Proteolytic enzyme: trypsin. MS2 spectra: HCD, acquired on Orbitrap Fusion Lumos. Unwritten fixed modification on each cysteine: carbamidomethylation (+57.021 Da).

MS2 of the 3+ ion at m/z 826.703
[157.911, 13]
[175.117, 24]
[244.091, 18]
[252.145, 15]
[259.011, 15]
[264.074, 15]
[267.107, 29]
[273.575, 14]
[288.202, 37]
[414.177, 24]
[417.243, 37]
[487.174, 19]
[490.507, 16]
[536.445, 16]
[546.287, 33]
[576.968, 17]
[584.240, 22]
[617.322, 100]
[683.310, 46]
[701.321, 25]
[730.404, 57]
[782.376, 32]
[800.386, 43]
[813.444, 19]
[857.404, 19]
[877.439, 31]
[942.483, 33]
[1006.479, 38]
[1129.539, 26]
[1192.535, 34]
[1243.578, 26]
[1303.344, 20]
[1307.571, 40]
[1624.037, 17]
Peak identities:
| m/z | ion |
|---|---|
| 175.117 | y1 |
| 244.091 | internal DQ |
| 267.107 | b2 |
| 288.202 | y2 |
| 414.177 | b3 |
| 417.243 | y3 |
| 546.287 | y4 |
| 584.240 | b5-H2O |
| 617.322 | y5 |
| 683.310 | b6-H2O |
| 701.321 | b6 |
| 730.404 | y6 |
| 782.376 | b7-H2O |
| 800.386 | b7 |
| 813.444 | y7-CH4SO |
| 857.404 | b8 |
| 877.439 | y7 |
| 942.483 | y8-CH4SO |
| 1006.479 | y8 |
| 1192.535 | y10 |
| 1243.578 | y11-CH4SO |
| 1307.571 | y11 |
Possible peptides:
1. EHFTSVVGADQDDAEM(+15.99)LAEELR, probability 0.99
PTMs: oxidation on M16
Formula: C103H160N28O41S
Intensity explained: 79%
Backbone bonds with an ion: 15 of 21